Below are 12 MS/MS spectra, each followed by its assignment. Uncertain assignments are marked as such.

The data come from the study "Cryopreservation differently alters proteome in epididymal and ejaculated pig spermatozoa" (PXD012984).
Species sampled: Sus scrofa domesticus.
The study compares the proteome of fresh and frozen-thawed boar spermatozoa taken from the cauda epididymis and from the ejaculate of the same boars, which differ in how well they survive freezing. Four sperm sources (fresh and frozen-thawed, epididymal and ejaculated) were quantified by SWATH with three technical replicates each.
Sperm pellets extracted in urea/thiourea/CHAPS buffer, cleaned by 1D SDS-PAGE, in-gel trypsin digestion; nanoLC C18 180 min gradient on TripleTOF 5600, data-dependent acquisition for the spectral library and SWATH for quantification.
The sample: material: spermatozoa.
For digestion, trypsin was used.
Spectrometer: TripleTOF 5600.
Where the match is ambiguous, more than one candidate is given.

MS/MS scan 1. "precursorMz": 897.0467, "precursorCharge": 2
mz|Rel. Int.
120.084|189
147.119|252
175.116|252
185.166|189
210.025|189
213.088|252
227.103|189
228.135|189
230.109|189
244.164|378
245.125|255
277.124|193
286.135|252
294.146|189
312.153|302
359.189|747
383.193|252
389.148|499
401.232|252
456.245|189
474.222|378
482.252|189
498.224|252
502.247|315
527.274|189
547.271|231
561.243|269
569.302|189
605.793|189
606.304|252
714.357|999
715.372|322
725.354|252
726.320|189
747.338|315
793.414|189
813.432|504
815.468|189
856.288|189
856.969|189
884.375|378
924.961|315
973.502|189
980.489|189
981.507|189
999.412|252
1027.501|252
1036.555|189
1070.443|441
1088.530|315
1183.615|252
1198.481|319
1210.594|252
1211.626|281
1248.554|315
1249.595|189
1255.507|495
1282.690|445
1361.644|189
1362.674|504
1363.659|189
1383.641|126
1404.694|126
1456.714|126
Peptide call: unassigned

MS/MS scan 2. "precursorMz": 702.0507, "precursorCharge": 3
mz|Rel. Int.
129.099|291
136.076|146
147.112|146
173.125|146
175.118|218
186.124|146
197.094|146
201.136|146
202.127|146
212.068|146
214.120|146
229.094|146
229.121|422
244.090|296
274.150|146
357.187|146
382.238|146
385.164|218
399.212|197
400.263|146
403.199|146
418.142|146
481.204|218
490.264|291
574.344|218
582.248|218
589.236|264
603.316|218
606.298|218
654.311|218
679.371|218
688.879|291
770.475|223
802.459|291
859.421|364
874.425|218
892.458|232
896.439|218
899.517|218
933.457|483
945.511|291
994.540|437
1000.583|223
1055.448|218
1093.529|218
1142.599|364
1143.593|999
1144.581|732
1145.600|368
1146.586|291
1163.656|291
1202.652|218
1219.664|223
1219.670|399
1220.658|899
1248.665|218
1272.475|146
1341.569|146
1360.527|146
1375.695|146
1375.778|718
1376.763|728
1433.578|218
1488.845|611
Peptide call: unassigned

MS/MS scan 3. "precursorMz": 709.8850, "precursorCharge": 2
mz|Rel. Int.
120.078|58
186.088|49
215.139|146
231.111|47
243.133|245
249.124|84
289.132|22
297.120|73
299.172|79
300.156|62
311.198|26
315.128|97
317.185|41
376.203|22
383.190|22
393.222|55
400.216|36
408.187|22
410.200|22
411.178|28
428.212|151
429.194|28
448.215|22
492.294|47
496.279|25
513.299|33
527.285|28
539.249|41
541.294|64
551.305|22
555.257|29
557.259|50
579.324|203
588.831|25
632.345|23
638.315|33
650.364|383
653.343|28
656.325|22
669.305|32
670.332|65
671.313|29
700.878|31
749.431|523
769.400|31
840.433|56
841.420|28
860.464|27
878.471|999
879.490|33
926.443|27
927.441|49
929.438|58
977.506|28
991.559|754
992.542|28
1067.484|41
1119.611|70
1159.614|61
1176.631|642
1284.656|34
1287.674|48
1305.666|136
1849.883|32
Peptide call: not identified

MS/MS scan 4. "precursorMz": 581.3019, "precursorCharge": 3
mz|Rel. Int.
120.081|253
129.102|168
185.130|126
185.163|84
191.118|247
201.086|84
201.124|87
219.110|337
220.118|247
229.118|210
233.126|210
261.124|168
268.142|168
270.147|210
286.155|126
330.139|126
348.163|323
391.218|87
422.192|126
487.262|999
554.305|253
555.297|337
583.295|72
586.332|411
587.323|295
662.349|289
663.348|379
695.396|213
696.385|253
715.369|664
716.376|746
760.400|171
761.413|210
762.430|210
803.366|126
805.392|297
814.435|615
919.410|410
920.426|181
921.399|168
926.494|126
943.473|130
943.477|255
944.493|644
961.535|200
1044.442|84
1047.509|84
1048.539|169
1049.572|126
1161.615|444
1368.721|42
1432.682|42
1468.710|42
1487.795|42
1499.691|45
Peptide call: no reliable match

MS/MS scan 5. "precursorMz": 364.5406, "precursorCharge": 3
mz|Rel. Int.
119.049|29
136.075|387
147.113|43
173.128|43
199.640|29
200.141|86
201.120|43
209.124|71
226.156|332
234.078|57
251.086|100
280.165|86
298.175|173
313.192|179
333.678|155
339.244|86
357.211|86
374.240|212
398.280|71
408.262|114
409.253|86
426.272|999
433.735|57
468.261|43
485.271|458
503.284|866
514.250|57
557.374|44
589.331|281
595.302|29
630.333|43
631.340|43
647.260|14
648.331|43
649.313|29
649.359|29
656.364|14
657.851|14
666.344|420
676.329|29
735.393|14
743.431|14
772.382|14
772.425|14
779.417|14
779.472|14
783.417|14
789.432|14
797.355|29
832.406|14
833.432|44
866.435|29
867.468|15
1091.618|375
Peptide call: unknown

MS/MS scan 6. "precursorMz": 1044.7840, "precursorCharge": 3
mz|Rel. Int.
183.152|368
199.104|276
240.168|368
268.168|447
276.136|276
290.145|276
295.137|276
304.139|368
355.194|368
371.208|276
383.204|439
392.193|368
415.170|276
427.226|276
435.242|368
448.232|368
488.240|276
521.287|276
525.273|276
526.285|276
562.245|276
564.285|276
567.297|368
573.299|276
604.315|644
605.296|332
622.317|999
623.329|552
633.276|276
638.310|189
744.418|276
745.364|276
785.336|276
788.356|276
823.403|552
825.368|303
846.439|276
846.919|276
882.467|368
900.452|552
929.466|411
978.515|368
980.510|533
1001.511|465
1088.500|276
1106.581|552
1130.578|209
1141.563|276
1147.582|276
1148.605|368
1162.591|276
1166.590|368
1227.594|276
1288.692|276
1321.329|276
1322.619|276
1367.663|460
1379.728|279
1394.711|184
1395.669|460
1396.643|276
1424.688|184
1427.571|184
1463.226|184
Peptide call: unknown

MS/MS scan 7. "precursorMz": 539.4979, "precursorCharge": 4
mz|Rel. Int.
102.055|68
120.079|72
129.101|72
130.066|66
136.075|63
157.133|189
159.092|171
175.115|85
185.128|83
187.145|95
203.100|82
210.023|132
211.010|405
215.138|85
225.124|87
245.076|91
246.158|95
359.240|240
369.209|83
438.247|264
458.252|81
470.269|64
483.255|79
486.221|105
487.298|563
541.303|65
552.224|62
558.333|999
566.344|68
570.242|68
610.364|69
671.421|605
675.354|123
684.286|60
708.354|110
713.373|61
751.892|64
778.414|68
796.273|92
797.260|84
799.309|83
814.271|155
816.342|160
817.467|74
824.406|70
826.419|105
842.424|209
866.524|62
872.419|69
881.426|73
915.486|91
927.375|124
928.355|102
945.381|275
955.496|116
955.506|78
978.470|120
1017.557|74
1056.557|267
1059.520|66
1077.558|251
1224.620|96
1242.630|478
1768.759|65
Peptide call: unidentified

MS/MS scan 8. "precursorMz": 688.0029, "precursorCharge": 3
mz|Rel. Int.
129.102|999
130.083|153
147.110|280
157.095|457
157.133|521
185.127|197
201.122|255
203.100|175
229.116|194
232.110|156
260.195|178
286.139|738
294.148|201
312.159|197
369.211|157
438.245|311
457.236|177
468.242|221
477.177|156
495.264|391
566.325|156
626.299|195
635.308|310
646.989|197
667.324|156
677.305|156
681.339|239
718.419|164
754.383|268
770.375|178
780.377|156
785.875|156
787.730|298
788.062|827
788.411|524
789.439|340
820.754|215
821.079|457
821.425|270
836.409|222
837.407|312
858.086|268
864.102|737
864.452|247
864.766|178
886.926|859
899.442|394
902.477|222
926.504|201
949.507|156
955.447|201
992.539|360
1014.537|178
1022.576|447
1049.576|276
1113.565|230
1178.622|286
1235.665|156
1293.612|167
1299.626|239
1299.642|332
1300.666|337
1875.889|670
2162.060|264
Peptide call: unidentified

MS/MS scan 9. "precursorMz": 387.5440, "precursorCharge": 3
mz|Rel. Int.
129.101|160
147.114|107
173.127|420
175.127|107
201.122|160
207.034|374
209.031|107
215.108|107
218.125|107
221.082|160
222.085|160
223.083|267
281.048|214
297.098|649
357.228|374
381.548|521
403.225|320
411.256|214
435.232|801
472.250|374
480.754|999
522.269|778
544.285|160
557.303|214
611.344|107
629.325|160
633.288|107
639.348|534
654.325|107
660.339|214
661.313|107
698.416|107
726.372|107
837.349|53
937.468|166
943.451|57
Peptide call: SIRPGQSPYR (0.60)
Peak assignments: 173.127 a2; 201.122 b2; 218.125 y3++; 357.228 b3; 403.225 b8-H2O++; 435.232 y3; 472.250 y8-NH3++; 480.754 y8++; 522.269 y4; 633.288 y5-NH3; 639.348 b6

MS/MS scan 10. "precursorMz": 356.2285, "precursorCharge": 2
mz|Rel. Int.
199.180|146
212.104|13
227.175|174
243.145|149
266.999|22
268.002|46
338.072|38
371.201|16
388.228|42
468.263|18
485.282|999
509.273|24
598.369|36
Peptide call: LLPGVGR (0.75)
Peak assignments: 199.180 a2; 227.175 b2; 243.145 y5++; 371.201 y4-NH3; 388.228 y4; 485.282 y5; 598.369 y6

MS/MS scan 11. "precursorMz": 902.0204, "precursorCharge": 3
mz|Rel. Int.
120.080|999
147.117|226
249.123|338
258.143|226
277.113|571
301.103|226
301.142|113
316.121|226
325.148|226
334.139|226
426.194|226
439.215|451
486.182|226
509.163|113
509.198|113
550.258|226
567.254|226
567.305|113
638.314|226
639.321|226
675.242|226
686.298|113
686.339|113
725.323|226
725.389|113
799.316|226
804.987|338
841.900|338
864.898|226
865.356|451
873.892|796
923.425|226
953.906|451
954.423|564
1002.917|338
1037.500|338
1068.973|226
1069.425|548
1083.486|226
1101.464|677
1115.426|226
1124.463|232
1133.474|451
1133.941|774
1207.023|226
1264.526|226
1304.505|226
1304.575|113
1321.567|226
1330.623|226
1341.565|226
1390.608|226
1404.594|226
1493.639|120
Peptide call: no peptide assigned

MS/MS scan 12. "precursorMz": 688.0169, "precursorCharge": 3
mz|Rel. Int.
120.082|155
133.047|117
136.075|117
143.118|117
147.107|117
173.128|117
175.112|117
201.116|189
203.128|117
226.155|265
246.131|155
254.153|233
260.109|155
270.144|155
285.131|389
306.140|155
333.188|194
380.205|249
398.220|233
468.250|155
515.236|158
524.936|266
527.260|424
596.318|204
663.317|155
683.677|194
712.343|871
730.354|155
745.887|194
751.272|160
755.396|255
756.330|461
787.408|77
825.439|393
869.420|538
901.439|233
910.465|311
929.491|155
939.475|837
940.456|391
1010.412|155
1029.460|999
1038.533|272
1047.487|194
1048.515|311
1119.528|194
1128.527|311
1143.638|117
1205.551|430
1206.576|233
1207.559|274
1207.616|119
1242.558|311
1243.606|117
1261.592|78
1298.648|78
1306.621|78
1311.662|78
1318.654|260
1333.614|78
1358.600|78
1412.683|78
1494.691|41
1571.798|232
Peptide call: none found